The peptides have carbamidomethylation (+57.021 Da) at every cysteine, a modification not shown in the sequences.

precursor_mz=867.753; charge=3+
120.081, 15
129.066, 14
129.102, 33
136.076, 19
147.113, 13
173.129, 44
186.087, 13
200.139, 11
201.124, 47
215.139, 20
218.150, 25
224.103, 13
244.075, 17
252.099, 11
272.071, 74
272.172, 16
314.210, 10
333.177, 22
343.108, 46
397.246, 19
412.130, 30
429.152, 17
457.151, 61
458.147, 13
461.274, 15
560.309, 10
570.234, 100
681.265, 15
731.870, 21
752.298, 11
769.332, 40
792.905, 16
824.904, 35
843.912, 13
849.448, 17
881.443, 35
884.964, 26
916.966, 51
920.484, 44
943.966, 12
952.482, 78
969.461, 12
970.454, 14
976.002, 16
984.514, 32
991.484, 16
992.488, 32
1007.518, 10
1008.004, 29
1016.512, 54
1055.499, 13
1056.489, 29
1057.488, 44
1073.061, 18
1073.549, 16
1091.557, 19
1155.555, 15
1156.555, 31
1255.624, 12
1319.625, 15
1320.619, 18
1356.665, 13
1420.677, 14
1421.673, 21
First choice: [Gln->pyro-Glu]-QCANLQAAIADAEQRGEM[Oxidation]ALKDAK (0.99)
Modifications: cyclisation to pyroglutamate on the N-terminus and oxidation on M18 | Formula: C106H177N33O39S2 | Explained intensity: 62% | Bond coverage: 13 of 23 | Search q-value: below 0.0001
Identified fragments: 129.10 y1-H2O, 147.11 y1, 186.09 int AN, 200.14 y2-H2O, 201.12 y2-NH3, 218.15 y2, 244.08 a2, 272.07 b2, 333.18 y3, 343.11 b3, 457.15 b4, 461.27 y4, 570.23 b5, 681.27 b6-NH3, 731.87 y13²⁺, 752.30 b7-NH3, 769.33 b7, 792.91 y15-CH4SO²⁺, 824.90 y15²⁺, 849.45 y16-CH4SO²⁺, 881.44 y16²⁺, 884.96 y17-CH4SO²⁺, 916.97 y17²⁺, 920.48 y18-CH4SO²⁺, 943.97 y18-NH3²⁺, 952.48 y18²⁺, 984.51 y19-CH4SO²⁺, 1008.00 y19-NH3²⁺, 1016.51 y19²⁺, 1073.06 y20²⁺

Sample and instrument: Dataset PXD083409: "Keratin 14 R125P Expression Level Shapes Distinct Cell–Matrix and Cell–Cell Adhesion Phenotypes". Source organism: Homo sapiens. Cells grown 72 h, crosslinked with DTBP, lysed in RIPA, cell bodies washed off, adhesion complexes scraped, acetone-precipitated, in-gel trypsin digested; nanoLC-MS/MS (UltiMate 3000, Q Exactive HF, 60 min gradient), Mascot/Scaffold spectral counting. Conditions of this sample: material: integrin adhesion complexes from keratinocytes; time: 72 h culture; extract: DTBP-crosslinked integrin adhesion complex isolation, in-gel trypsin digestion. The protease here was trypsin. The peptides were measured on Q Exactive HF.